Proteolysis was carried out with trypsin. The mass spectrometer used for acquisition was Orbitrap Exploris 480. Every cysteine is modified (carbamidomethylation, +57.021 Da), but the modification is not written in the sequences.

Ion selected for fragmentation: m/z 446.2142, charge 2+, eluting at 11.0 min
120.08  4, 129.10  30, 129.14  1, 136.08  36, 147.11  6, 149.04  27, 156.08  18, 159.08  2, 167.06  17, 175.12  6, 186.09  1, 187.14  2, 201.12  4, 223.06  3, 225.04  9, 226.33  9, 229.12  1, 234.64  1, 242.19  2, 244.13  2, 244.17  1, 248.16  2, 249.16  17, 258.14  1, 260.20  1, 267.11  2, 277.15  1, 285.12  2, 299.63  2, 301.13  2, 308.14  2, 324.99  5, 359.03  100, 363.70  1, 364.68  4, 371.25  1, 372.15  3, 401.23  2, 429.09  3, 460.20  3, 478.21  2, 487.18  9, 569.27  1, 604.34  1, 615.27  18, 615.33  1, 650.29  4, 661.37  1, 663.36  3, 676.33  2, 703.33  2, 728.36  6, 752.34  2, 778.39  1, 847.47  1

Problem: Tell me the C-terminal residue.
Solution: H, histidine.

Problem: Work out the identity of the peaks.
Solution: 156.08 y1+, 285.12 y2+, 372.15 y3+, 487.18 y4+, 615.27 y5+, 308.14 y5++, 728.36 y6+, 364.68 y6++, 277.15 b2+, 267.11 y2-H2O+, 299.63 y5-NH3++, 249.16 a2+, 460.20 KN(+0.98)SE internal, 136.08 immonium Y

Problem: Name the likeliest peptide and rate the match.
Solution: YLKN(+0.98)SEH
ID confidence: secure

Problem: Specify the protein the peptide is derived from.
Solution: ATPase inhibitor, mitochondrial (Atp5if1, Q03344), residues 101 to 107.

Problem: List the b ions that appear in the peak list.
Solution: b2.